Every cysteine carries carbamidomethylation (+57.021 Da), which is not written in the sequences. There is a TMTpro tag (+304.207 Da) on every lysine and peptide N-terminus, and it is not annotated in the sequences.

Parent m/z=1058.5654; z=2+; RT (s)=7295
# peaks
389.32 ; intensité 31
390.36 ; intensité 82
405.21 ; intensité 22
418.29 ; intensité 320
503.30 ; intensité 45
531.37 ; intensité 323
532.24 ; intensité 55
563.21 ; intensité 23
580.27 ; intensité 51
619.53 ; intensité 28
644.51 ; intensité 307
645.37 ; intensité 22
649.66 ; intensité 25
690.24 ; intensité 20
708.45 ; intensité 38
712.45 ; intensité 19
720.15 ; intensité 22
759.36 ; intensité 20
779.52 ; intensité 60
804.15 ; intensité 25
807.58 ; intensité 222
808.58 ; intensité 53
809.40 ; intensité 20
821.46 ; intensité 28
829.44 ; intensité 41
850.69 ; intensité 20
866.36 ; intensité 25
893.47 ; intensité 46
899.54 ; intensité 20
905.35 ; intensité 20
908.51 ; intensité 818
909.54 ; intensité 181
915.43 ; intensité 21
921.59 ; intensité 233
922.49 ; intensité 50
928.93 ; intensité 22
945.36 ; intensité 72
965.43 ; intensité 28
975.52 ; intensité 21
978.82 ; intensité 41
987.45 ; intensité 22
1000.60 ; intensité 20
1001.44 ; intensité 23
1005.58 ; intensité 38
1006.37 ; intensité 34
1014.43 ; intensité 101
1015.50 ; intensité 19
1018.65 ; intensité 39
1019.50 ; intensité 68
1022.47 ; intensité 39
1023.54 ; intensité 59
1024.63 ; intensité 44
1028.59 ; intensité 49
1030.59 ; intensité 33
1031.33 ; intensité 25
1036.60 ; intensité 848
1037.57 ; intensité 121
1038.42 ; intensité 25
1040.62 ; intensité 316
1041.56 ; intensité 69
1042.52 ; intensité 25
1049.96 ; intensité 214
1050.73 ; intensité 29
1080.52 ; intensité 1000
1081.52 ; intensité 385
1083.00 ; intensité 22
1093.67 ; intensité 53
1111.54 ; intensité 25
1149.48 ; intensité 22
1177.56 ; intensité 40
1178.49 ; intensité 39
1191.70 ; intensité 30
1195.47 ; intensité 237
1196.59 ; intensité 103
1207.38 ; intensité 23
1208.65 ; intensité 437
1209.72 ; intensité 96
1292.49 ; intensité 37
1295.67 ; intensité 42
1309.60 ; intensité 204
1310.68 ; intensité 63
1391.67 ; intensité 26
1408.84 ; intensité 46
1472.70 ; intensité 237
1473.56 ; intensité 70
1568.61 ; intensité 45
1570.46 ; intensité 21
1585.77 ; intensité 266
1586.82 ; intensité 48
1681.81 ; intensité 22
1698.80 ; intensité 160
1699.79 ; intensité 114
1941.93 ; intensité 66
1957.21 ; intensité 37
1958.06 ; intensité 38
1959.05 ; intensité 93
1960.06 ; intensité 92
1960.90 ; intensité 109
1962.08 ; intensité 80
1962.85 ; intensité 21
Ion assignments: y4 = 580.27 | y5 +Q = 708.45 | y6 +L = 821.46 | y7 +S = 908.51 | y8 +D = 1023.54 | y9 +G = 1080.52 | y10 +D = 1195.47 | y11 +N = 1309.60 | y12 +Y = 1472.70 | y13 +L = 1585.77 | y14 +I = 1698.80 | b1 +L = 418.29 | b2 +I = 531.37 | b3 +L = 644.51 | b4 +Y = 807.58 | b5 +N = 921.59 | b6 +D = 1036.60 | b7 +G = 1093.67 | b8 +D = 1208.65 | b9 +S = 1295.67 | b10 +L = 1408.84 | b14 = 1941.93 | y4-NH3 = 563.21 | y8-H2O = 1005.58 | y10-H2O = 1177.56 | y11-NH3 = 1292.49 | b6-H2O = 1018.65 | b6-NH3 = 1019.50 | b8-NH3 = 1191.70 | b10-NH3 = 1391.67 | a1 = 390.36 | a4 = 779.52 | b2 isotope = 532.24 | b3 isotope = 645.37 | b4 isotope = 808.58 | y7 isotope = 909.54 | b5 isotope = 922.49 | y8 isotope = 1024.63 | b6 isotope = 1037.57 | y9 isotope = 1081.52 | y10 isotope = 1196.59 | b8 isotope = 1209.72 | y11 isotope = 1310.68 | y12 isotope = 1473.56 | y13 isotope = 1586.82 | y14 isotope = 1699.79
What it could be:
#1 LILYNDGDSLQYIER (0.99)
Modified residues: only the fixed ones; Elemental formula: C89[13C]7H151N21[15N]2O30; Theoretical neutral mass: 2115.1173 Da; Matched intensity: 77%; Backbone bonds with an ion: 12 of 14; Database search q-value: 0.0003; Protein: Serine/threonine-protein kinase PLK1 (PLK1, P53350); Location: 442-456; Protein's organism: Homo sapiens; Measured neutral mass: 2115.116 Da; Residues whose order the peaks leave open: Y12-E14

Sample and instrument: Species sampled: Homo sapiens. Experimental condition: strain: HEK293; material: streptavidin pulldown of cell lysate; extract: biotinylated proteins (BASU proximity labelling, streptavidin enrichment); mixed conditions: ZIKV sfRNA-BoxB or control RNA motif, Zika virus or mock infection. The peptides result from digestion with trypsin. Measured on Q Exactive HF (CID). Fragments were measured at unit resolution, so match them within 0.5 m/z.